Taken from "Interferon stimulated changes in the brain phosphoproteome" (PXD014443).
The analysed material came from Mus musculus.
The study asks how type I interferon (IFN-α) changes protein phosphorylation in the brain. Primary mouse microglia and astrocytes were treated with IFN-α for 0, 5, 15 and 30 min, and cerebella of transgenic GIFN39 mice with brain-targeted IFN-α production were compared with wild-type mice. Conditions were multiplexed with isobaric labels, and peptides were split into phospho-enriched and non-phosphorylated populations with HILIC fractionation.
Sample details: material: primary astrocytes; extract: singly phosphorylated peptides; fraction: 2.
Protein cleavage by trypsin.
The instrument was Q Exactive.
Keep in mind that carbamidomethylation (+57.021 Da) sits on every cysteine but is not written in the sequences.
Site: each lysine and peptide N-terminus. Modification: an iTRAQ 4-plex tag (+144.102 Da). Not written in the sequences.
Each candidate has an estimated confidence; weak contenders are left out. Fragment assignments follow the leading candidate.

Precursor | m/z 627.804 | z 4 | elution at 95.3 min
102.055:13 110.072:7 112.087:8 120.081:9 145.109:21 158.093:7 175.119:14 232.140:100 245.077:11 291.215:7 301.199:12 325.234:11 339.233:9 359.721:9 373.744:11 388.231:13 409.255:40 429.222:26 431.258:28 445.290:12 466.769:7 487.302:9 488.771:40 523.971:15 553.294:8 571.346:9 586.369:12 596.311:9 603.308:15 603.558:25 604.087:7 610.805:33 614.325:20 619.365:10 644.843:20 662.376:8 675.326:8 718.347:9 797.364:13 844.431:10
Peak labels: 175.119 (y_1 +R), 232.140 (y_2 +G), 619.365 (y_4 +KD), 359.721 (y_5++ +V), 409.255 (y_6++ +V), 466.769 (y_7++ +D), 339.233 (b_3++ +LKF), 158.093 (y_1-NH3), 373.744 (b_4-H3PO4++), 431.258 (b_5-H3PO4++), 488.771 (b_6-H3PO4++), 553.294 (b_7-H3PO4++), 610.805 (b_8-H3PO4++), 675.326 (b_9-H3PO4++), 797.364 (b_11-H3PO4++), 603.308 (precursor-H3PO4++++), 245.077 (int DE), 388.231 (int KD), 487.302 (int VKD), 586.369 (int DVVK), 102.055 (Imm-E), 112.087 (Imm-R-NH3), 120.081 (Imm-F), 145.109 (cleaved tag), 603.558 (precursor-H3PO4++++ isotope)
Best hit: LKFS(ph)DDEDEEDVVKDGR
Posterior probability: 0.99
Elemental formula: C95[13C]9H167N25[15N]3O41P
Calculated monoisotopic mass: 2507.1794 Da
Matched intensity: 72%
Cleavages seen: 7 of 16
Taxon: Mus musculus
Stretches of unproven order: L1-F3, S4-E10, K14-D15